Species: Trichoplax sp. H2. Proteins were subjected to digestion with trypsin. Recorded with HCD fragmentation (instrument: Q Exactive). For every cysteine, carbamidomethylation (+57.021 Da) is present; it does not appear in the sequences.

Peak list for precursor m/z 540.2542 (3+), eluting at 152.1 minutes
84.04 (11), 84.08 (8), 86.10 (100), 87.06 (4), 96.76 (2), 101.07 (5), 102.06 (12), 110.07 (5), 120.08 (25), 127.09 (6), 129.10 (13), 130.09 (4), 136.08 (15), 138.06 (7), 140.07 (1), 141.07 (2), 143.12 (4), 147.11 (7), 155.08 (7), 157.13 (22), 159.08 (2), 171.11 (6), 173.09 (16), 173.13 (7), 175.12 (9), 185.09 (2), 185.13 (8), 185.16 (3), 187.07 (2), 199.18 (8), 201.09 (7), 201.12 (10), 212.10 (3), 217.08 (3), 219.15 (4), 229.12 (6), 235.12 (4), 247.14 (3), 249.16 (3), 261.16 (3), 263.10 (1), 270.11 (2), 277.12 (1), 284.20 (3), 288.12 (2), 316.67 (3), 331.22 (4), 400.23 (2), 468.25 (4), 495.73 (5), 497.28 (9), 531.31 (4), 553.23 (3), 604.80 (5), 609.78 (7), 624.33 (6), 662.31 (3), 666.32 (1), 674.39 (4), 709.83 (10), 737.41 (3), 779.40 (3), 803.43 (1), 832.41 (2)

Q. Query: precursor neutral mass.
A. Take the m/z, subtract 1.00728, multiply what remains by 3, and you get 1617.741 Da.

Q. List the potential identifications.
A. AESLLDEGGDWDRR, 99%

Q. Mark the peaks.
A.
84.04: imm. E-H2O
86.10: imm. L/I
102.06: imm. E
173.09: a2
175.12: y1
201.09: b2
270.11: b3-H2O
288.12: b3
316.67: y4(2+)
331.22: y2
495.73: y8(2+)
553.23: y9(2+)
609.78: y10(2+)
666.32: y11(2+)
709.83: y12(2+)

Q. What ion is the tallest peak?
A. Identity of m/z 86.10: imm. L/I - the immonium ion of leucine or isoleucine.

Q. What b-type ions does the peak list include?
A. b2 and b3.